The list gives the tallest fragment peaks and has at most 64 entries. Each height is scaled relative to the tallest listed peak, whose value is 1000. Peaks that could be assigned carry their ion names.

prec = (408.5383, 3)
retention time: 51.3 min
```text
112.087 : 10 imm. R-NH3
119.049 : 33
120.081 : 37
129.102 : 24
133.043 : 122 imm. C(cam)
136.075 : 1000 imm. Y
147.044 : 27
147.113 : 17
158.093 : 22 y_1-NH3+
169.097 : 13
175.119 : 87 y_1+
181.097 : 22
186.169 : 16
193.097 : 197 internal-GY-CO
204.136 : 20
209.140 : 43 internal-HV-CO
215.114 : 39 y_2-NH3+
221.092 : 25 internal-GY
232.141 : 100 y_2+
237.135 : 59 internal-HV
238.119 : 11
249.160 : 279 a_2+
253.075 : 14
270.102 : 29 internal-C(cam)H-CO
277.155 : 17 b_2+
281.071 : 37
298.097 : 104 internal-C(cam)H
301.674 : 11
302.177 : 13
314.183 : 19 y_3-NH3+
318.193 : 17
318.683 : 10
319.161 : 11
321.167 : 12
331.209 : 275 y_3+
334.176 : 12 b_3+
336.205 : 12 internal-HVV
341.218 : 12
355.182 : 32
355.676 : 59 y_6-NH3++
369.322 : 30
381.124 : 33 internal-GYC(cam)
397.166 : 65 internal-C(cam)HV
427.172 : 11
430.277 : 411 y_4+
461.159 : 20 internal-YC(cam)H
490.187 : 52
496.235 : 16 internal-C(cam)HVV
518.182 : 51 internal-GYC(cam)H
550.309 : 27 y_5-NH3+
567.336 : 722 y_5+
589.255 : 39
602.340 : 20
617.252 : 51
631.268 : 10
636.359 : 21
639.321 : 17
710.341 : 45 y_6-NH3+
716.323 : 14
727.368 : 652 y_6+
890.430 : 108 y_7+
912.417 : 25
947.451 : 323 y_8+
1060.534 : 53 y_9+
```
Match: YLGYC(cam)HVVGR (confidence 0.99)
Chemical formula: C55H82N16O14S | Monoisotopic mass: 1222.5917 Da | Precursor mass error: +1.1 ppm | Bonds covered: 9 of 9 | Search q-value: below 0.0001 | Protein: Mitochondrial fission process protein 1 (g.19534, A0A1B6EPE1) | Position in protein: 13-22

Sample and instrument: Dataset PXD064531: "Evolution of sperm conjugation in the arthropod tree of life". The sample: organism: Cuerna striata; material: spermatostyles (pooled from several males); extract: SDS-PAGE gel slice, in-gel tryptic digest; fraction: gel slice 4. Protein digestion was performed with trypsin. Recorded on Orbitrap Fusion Lumos.